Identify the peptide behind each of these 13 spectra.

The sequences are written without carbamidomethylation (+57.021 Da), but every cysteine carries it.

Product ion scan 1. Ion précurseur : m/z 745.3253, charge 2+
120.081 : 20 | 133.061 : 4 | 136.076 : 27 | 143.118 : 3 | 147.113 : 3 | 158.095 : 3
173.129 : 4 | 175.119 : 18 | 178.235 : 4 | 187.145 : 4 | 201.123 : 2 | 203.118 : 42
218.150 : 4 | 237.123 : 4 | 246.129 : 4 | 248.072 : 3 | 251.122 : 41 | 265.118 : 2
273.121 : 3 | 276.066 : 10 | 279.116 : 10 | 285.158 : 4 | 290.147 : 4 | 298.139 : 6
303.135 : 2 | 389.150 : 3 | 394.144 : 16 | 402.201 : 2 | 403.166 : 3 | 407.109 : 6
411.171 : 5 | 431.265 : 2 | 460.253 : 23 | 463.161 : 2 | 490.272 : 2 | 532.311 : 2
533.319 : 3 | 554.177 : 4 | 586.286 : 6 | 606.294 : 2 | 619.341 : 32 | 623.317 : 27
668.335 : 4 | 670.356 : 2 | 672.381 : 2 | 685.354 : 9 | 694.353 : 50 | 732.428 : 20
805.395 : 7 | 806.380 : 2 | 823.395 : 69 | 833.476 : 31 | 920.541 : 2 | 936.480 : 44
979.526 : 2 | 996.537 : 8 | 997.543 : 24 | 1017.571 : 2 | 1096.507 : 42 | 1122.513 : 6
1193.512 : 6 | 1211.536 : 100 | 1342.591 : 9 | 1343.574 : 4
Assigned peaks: 175.119 -> y1 +R; 290.147 -> y2 +D; 460.253 -> y4 +GL; 623.317 -> y5 +Y; 694.353 -> y6 +A; 823.395 -> y7 +E; 936.480 -> y8 +L; 1096.507 -> y9 +C; 1211.536 -> y10 +D; 1342.591 -> y11 +M; 279.116 -> b2 +FM; 394.144 -> b3 +D; 554.177 -> b4 +C; 158.095 -> y1-NH3; 273.121 -> y2-NH3; 606.294 -> y5-NH3; 805.395 -> y7-H2O; 251.122 -> a2; 248.072 -> internal DC-CO; 276.066 -> internal DC; 389.150 -> internal DCL; 403.166 -> internal CLE; 407.109 -> internal MDC; 120.081 -> imm F; 136.076 -> imm Y
Hits:
1. FMDCLEAYGLDR 0.99
Matched intensity: 67%; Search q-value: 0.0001; Measured neutral mass: 1488.636 Da

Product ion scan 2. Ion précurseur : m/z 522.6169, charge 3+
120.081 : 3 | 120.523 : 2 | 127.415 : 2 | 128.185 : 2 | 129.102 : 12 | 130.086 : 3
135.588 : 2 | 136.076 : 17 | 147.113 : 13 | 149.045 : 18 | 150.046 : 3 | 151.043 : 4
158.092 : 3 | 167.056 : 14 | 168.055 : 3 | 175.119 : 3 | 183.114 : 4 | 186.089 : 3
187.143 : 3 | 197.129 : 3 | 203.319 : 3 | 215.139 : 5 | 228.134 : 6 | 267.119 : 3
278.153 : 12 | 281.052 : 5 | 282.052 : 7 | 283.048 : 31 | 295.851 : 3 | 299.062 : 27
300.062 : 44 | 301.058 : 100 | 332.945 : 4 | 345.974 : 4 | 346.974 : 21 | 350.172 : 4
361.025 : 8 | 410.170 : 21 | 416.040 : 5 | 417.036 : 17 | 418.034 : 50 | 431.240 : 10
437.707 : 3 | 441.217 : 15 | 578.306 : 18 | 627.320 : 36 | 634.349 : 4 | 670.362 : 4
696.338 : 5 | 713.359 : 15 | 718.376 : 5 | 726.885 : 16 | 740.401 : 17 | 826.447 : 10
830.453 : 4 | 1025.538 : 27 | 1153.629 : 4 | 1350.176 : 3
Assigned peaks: 147.113 -> y1 +K; 278.153 -> y2 +M; 441.217 -> y3 +Y; 627.320 -> y5 +SV; 740.401 -> y6 +I; 1025.538 -> y9 +GDI; 1153.629 -> y10 +K; 634.349 -> y11++ +N; 726.885 -> y13++ +NA; 228.134 -> b2 +IN; 713.359 -> b7; 826.447 -> b8 +I; 129.102 -> y1-H2O; 130.086 -> y1-NH3; 718.376 -> y13-NH3++; 696.338 -> b7-NH3; 350.172 -> internal SVY; 136.076 -> imm Y
Hits:
1. INANKGDIISVYMK 0.99
Matched intensity: 32%; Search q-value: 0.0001; Protein: Uncharacterized protein LOC113492256 (LOC113492256, A0A7E5VB19); Organism: Trichoplusia ni; Measured neutral mass: 1564.829 Da

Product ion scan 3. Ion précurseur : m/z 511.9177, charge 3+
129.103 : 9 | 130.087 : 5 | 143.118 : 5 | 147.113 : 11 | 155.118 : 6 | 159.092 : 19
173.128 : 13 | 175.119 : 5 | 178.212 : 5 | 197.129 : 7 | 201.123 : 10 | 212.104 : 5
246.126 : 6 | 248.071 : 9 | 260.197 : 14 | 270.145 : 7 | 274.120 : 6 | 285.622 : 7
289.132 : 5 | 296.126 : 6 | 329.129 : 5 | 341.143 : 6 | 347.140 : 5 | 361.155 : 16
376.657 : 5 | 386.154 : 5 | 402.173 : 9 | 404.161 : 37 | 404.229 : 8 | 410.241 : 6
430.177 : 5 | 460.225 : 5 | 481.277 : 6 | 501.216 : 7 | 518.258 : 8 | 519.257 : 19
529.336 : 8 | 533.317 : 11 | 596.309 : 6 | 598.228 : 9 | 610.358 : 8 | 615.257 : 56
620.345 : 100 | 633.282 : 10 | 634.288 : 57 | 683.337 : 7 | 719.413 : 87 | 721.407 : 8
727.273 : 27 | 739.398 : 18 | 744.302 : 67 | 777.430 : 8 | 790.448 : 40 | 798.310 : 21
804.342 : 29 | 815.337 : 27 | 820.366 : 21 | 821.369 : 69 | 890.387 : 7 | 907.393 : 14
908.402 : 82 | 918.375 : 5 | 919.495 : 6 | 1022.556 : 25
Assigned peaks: 147.113 -> y1 +K; 260.197 -> y2 +L; 533.317 -> y4 +CL; 620.345 -> y5 +S; 719.413 -> y6 +V; 790.448 -> y7 +A; 919.495 -> y8 +E; 289.132 -> b2 +KC; 404.161 -> b3 +D; 501.216 -> b4 +P; 615.257 -> b5 +N; 744.302 -> b6 +E; 815.337 -> b7 +A; 129.103 -> y1-H2O; 130.087 -> y1-NH3; 386.154 -> b3-H2O; 598.228 -> b5-NH3; 727.273 -> b6-NH3; 798.310 -> b7-NH3; 212.104 -> internal PN; 246.126 -> internal CL-CO; 248.071 -> internal SC; 274.120 -> internal CL; 329.129 -> internal VSC-H2O; 347.140 -> internal VSC; 361.155 -> internal SCL; 460.225 -> internal VSCL
Hits:
1. KCDPNEAVSCLLK 0.99
Matched intensity: 53%; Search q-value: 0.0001; Measured neutral mass: 1532.731 Da

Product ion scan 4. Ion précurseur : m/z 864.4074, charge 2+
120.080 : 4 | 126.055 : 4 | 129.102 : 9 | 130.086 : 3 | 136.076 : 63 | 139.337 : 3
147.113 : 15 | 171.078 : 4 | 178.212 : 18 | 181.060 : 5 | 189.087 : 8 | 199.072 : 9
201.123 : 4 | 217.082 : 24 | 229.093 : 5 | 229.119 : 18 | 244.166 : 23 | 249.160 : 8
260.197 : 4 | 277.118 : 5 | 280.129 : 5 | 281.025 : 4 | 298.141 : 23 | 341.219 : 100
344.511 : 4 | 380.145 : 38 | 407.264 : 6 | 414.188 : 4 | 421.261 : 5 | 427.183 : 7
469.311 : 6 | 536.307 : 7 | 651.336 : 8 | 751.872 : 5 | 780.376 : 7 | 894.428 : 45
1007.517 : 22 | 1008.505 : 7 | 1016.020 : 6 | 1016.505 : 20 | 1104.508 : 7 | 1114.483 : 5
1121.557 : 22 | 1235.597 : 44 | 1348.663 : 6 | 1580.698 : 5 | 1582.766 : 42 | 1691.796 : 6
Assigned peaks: 147.113 -> y1 +K; 260.197 -> y2 +L; 407.264 -> y3 +F; 536.307 -> y4 +E; 651.336 -> y5 +D; 780.376 -> y6 +E; 894.428 -> y7 +N; 1007.517 -> y8 +L; 1121.557 -> y9 +N; 1235.597 -> y10 +N; 1348.663 -> y11 +L; 217.082 -> b2 +TD; 380.145 -> b3 +Y; 129.102 -> y1-H2O; 130.086 -> y1-NH3; 1104.508 -> y9-NH3; 199.072 -> b2-H2O; 189.087 -> a2; 229.093 -> internal NN; 277.118 -> internal EF; 120.080 -> imm F; 136.076 -> imm Y
Hits:
1. TDYLNNLNEDEFLK 0.99
Matched intensity: 51%; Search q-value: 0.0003; Protein: Fucosyltransferase (LOC113494688, A0A7E5VKS1); Organism: Trichoplusia ni; Measured neutral mass: 1726.800 Da

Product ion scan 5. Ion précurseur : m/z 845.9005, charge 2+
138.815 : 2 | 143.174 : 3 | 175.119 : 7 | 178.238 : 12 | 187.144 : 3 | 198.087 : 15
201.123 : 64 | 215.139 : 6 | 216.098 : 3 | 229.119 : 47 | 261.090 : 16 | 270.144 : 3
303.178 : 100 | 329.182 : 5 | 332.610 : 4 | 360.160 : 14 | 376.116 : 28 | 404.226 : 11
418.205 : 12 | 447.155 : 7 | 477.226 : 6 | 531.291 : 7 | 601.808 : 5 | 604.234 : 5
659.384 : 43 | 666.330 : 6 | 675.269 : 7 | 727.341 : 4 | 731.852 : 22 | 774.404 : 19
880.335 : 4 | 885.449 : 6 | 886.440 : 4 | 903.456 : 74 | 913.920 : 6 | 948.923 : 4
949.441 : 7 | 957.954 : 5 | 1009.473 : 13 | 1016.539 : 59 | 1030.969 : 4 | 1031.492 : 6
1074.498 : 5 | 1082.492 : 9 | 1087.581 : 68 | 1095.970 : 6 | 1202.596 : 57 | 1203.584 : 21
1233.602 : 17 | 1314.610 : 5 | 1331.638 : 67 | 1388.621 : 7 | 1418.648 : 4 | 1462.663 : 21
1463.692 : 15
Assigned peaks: 175.119 -> y1 +R; 303.178 -> y2 +Q; 418.205 -> y3 +D; 531.291 -> y4 +L; 659.384 -> y5 +K; 774.404 -> y6 +D; 903.456 -> y7 +E; 1016.539 -> y8 +I; 1087.581 -> y9 +A; 1202.596 -> y10 +D; 601.808 -> y10++; 1331.638 -> y11 +E; 666.330 -> y11++; 1462.663 -> y12 +M; 731.852 -> y12++; 229.119 -> b2 +DI; 360.160 -> b3 +M; 604.234 -> b5 +ED; 675.269 -> b6 +A; 1388.621 -> b12; 885.449 -> y7-H2O; 886.440 -> y7-NH3; 1314.610 -> y11-NH3; 201.123 -> a2; 261.090 -> internal ME; 376.116 -> internal MED; 447.155 -> internal MEDA
Hits:
1. DIMEDAIEDKLDQR 0.99
Matched intensity: 79%; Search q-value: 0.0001; Measured neutral mass: 1689.786 Da

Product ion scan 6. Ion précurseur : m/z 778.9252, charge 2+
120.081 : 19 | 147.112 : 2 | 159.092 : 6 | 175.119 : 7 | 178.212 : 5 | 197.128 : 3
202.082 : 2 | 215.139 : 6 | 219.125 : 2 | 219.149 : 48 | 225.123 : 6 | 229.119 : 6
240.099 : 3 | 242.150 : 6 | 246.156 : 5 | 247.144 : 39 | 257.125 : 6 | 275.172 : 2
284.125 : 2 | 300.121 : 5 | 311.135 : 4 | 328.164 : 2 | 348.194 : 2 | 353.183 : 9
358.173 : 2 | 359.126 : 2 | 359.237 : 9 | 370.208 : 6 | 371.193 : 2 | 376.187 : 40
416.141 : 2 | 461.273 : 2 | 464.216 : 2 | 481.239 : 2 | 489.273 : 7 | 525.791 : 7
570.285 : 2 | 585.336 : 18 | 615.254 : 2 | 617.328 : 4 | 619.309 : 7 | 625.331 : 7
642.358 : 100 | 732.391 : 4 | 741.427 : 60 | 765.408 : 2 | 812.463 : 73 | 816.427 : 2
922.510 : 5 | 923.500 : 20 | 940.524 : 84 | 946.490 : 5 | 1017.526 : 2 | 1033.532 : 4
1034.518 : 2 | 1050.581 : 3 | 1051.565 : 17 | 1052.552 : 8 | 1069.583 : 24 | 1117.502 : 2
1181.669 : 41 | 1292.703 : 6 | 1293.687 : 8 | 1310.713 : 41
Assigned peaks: 175.119 -> y1 +R; 246.156 -> y2 +A; 359.237 -> y3 +L; 585.336 -> y5 +PE; 642.358 -> y6 +G; 741.427 -> y7 +V; 812.463 -> y8 +A; 940.524 -> y9 +Q; 1181.669 -> y11 +LQ; 1310.713 -> y12 +E; 247.144 -> b2 +FV; 376.187 -> b3 +E; 489.273 -> b4 +L; 617.328 -> b5 +Q; 816.427 -> b7 +QA; 1069.583 -> b10 +VGP; 625.331 -> y6-NH3; 922.510 -> y9-H2O; 923.500 -> y9-NH3; 1050.581 -> y10-H2O; 525.791 -> y10-H2O++; 1292.703 -> y12-H2O; 358.173 -> b3-H2O; 1051.565 -> b10-H2O; 1052.552 -> b10-NH3; 1293.687 -> b12-H2O; 219.149 -> a2; 348.194 -> a3; 229.119 -> internal VE; 242.150 -> internal LQ; 257.125 -> internal QQ; 284.125 -> internal GPE; 328.164 -> internal QQA; 353.183 -> internal ELQ-H2O; 370.208 -> internal LQQ; 371.193 -> internal ELQ; 120.081 -> imm F
Hits:
1. FVELQQAVGPELAR 0.99
Matched intensity: 89%; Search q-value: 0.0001; Measured neutral mass: 1555.836 Da

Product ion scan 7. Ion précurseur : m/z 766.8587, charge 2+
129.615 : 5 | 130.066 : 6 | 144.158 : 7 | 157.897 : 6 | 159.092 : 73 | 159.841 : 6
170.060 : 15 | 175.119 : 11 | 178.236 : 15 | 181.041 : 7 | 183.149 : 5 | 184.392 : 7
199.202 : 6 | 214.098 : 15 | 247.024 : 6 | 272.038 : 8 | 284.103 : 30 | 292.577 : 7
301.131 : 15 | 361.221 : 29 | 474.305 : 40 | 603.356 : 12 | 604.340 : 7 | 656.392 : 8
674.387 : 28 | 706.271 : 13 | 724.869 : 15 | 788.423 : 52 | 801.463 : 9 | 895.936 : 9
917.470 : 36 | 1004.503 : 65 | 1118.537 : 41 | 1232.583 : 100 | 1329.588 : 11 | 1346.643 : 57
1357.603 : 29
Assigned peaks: 175.119 -> y1 +R; 361.221 -> y3 +SV; 474.305 -> y4 +L; 603.356 -> y5 +E; 674.387 -> y6 +A; 788.423 -> y7 +N; 917.470 -> y8 +E; 1004.503 -> y9 +S; 1118.537 -> y10 +N; 1232.583 -> y11 +N; 1346.643 -> y12 +N; 301.131 -> b2 +WN; 1329.588 -> y12-NH3; 284.103 -> b2-NH3; 159.092 -> imm W
Hits:
1. WNNNSENAELSVR 0.99
Matched intensity: 74%; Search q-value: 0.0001; Protein: Menin (LOC113497173, A0A7E5VW90); Organism: Trichoplusia ni; Measured neutral mass: 1531.703 Da

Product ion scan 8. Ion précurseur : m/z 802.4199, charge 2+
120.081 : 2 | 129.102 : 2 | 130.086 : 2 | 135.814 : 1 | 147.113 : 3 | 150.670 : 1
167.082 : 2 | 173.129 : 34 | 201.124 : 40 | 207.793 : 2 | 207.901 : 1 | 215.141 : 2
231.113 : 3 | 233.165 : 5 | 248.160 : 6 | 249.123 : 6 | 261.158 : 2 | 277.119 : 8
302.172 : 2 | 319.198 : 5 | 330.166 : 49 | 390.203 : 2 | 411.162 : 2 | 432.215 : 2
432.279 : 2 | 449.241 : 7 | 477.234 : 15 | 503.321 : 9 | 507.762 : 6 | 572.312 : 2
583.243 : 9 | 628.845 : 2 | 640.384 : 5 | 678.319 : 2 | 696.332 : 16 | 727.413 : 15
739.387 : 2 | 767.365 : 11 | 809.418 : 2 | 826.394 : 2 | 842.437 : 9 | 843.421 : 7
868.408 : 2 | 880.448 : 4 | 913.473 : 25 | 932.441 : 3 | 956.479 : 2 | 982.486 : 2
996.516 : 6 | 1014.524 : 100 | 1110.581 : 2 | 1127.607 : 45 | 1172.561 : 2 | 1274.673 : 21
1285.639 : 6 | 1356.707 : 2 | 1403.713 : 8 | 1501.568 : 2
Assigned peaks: 147.113 -> y1 +K; 248.160 -> y2 +T; 319.198 -> y3 +A; 432.279 -> y4 +L; 503.321 -> y5 +A; 640.384 -> y6 +H; 727.413 -> y7 +S; 842.437 -> y8 +D; 913.473 -> y9 +A; 1014.524 -> y10 +T; 507.762 -> y10++; 1127.607 -> y11 +I; 1274.673 -> y12 +F; 1403.713 -> y13 +E; 201.124 -> b2 +SL; 330.166 -> b3 +E; 477.234 -> b4 +F; 1172.561 -> b11; 1285.639 -> b12 +L; 129.102 -> y1-H2O; 130.086 -> y1-NH3; 996.516 -> y10-H2O; 1110.581 -> y11-NH3; 572.312 -> b5-H2O; 173.129 -> a2; 302.172 -> a3; 449.241 -> a4; 215.141 -> internal IT; 233.165 -> internal FI-CO; 249.123 -> internal EF-CO; 261.158 -> internal FI; 277.119 -> internal EF; 390.203 -> internal LEF; 411.162 -> internal ADSH; 120.081 -> imm F
Hits:
1. SLEFITADSHALATK 0.99
Matched intensity: 85%; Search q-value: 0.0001; Protein: Uncharacterized protein LOC113508942 isoform X1 (LOC113508942, A0A7E5X5Q3); Organism: Trichoplusia ni; Measured neutral mass: 1602.825 Da

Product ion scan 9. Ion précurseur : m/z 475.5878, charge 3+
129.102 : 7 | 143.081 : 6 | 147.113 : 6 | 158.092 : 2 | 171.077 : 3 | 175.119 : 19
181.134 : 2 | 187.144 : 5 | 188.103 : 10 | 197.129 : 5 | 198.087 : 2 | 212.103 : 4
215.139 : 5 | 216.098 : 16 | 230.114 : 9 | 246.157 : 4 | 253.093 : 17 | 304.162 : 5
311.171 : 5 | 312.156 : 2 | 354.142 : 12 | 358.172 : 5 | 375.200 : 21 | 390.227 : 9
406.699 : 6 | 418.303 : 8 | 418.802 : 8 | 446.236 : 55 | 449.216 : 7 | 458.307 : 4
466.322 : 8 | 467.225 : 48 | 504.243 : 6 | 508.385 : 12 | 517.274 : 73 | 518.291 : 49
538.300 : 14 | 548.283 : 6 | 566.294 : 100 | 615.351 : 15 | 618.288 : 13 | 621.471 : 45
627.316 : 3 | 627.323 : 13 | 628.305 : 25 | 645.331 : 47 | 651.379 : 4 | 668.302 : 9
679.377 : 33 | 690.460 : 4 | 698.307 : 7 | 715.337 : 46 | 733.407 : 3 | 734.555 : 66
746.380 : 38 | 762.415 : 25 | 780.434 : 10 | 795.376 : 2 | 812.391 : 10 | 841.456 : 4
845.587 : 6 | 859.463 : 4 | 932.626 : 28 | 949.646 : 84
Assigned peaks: 175.119 -> y1 +R; 304.162 -> y2 +E; 375.200 -> y3 +A; 188.103 -> y3++; 446.236 -> y4 +A; 517.274 -> y5 +A; 645.331 -> y6 +Q; 746.380 -> y7 +T; 859.463 -> y8 +L; 253.093 -> b2 +HD; 354.142 -> b3 +T; 467.225 -> b4 +L; 566.294 -> b5 +V; 679.377 -> b6 +L; 158.092 -> y1-NH3; 358.172 -> y3-NH3; 627.323 -> y6-H2O; 628.305 -> y6-NH3; 841.456 -> y8-H2O; 449.216 -> b4-H2O; 548.283 -> b5-H2O; 762.415 -> b7-H2O; 538.300 -> a5; 651.379 -> a6; 143.081 -> internal AA; 187.144 -> internal TL-CO; 197.129 -> internal TL-H2O; 212.103 -> internal TQ-H2O; 215.139 -> internal TL; 230.114 -> internal TQ
Hits:
1. HDTLVLTQAAAER 0.99
Matched intensity: 55%; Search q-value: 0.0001; Protein: Large ribosomal subunit protein uL4m (LOC113497612, A0A7E5VXE2); Organism: Trichoplusia ni; Measured neutral mass: 1423.742 Da

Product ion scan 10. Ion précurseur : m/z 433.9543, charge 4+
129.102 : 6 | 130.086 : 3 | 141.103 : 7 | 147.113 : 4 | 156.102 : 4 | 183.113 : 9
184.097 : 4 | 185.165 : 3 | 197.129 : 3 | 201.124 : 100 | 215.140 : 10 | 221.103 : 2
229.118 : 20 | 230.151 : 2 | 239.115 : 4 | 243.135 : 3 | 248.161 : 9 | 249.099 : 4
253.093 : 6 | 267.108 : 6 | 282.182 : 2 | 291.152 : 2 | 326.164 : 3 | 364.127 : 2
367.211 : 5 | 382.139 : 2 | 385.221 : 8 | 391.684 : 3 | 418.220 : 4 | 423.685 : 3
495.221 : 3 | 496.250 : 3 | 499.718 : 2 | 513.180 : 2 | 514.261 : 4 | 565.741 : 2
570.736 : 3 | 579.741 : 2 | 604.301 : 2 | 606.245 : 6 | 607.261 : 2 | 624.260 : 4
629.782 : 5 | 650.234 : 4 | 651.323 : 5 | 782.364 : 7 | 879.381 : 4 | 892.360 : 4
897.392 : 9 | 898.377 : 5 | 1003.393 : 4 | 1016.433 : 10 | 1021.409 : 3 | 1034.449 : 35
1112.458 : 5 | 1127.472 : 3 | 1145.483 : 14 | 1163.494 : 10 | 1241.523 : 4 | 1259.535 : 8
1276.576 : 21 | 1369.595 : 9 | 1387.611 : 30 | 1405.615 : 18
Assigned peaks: 147.113 -> y1 +K; 248.161 -> y2 +T; 385.221 -> y3 +H; 514.261 -> y4 +E; 651.323 -> y5 +H; 326.164 -> y5++; 782.364 -> y6 +M; 391.684 -> y6++; 897.392 -> y7 +D; 1034.449 -> y8 +H; 1163.494 -> y9 +E; 1276.576 -> y10 +L; 1405.615 -> y11 +E; 229.118 -> b2 +DL; 129.102 -> y1-H2O; 130.086 -> y1-NH3; 230.151 -> y2-H2O; 367.211 -> y3-H2O; 496.250 -> y4-H2O; 879.381 -> y7-H2O; 1016.433 -> y8-H2O; 1145.483 -> y9-H2O; 629.782 -> y10-H2O++; 1387.611 -> y11-H2O; 201.124 -> a2; 215.140 -> internal EL-CO; 221.103 -> internal HT-H2O; 239.115 -> internal HT; 243.135 -> internal EL; 249.099 -> internal EH-H2O; 253.093 -> internal HD; 267.108 -> internal EH; 364.127 -> internal EHD-H2O; 382.139 -> internal EHD; 495.221 -> internal LEHD; 513.180 -> internal EHDM
Hits:
1. DLVELEHDMHEHTK 0.99
Matched intensity: 77%; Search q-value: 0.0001; Protein: MICOS complex subunit MIC60 (LOC113494706, A0A7E5VKW5); Organism: Trichoplusia ni; Measured neutral mass: 1731.788 Da

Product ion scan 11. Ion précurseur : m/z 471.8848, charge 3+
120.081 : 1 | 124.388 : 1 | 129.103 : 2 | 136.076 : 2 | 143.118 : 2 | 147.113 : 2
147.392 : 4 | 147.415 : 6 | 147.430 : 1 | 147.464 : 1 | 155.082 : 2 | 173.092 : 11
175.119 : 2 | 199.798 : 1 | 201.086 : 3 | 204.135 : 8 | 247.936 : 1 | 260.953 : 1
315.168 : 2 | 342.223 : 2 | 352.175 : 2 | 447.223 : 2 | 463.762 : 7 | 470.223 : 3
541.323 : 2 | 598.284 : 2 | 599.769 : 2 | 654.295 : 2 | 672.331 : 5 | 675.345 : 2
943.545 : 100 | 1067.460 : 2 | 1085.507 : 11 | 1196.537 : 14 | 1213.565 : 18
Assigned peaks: 147.113 -> y1 +K; 204.135 -> y2 +G; 447.223 -> y4 +NE; 1085.507 -> y9; 1213.565 -> y10 +Q; 201.086 -> b2 +AE; 129.103 -> y1-H2O; 315.168 -> y3-H2O; 1196.537 -> y10-NH3; 598.284 -> y10-H2O++; 173.092 -> a2; 120.081 -> imm F; 136.076 -> imm Y
Hits:
1. AEQFYRGDNEGK 0.90
Matched intensity: 34%; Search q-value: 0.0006; Measured neutral mass: 1412.633 Da

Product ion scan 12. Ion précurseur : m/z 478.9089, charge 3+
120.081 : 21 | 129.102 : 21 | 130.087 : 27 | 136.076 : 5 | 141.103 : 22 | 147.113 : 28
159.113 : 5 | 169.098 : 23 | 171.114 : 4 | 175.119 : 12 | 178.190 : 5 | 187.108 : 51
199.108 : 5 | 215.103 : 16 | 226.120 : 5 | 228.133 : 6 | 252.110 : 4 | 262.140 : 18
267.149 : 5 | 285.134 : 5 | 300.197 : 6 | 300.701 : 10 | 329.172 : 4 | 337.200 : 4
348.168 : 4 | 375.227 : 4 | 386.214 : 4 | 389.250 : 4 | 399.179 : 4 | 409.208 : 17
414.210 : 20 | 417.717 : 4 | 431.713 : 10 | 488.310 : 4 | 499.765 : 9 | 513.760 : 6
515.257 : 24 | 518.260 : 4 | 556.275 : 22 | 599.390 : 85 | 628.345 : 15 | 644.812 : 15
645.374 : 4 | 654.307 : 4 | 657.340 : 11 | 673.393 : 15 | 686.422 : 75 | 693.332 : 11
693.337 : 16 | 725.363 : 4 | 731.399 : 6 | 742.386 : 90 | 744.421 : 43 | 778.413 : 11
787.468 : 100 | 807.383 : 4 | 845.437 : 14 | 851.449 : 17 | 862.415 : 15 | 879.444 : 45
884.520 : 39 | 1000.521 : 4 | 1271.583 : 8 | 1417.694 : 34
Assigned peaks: 147.113 -> y1 +K; 262.140 -> y2 +D; 409.208 -> y3 +F; 556.275 -> y4 +F; 693.337 -> y5 +H; 807.383 -> y6 +N; 414.210 -> b3 +RQE; 515.257 -> b4 +T; 628.345 -> b5 +L; 742.386 -> b6 +N; 879.444 -> b7 +H; 513.760 -> b8++ +F; 644.812 -> b10++ +FD; 129.102 -> y1-H2O; 130.087 -> y1-NH3; 725.363 -> b6-NH3; 862.415 -> b7-NH3; 431.713 -> b7-NH3++; 1271.583 -> b10-NH3; 386.214 -> a3; 851.449 -> a7; 399.179 -> internal NHF; 120.081 -> imm F
Hits:
1. RQETLNHFFDK 0.99
Matched intensity: 40%; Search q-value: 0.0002; Protein: Trichohyalin (LOC113497246, A0A7E5VW14); Organism: Trichoplusia ni; Measured neutral mass: 1433.705 Da

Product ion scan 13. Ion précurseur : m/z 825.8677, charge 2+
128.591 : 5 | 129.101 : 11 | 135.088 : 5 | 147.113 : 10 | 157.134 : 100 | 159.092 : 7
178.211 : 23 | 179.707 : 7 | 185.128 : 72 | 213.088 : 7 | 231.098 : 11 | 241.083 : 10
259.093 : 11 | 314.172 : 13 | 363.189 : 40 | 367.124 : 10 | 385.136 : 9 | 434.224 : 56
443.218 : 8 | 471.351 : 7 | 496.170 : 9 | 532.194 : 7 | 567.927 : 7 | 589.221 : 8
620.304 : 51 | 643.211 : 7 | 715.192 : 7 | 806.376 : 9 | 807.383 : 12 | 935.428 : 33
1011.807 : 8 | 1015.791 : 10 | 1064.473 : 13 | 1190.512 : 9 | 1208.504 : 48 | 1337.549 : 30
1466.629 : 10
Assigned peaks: 147.113 -> y1 +K; 363.189 -> y3 +SE; 434.224 -> y4 +A; 620.304 -> y5 +W; 806.376 -> y6 +W; 935.428 -> y7 +E; 1064.473 -> y8 +E; 1208.504 -> y10 +GS; 1337.549 -> y11 +E; 1466.629 -> y12 +E; 185.128 -> b2 +AL; 314.172 -> b3 +E; 443.218 -> b4 +E; 129.101 -> y1-H2O; 1190.512 -> y10-H2O; 157.134 -> a2; 231.098 -> internal EE-CO; 241.083 -> internal EE-H2O; 259.093 -> internal EE; 159.092 -> imm W
Hits:
1. ALEEGSEEWWASEK 0.99
Matched intensity: 79%; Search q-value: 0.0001; Measured neutral mass: 1649.721 Da

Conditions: Organisms in this study: Spodoptera frugiperda and Trichoplusia ni. The protease here was trypsin. Note that fragments of known charge are reported as if singly charged.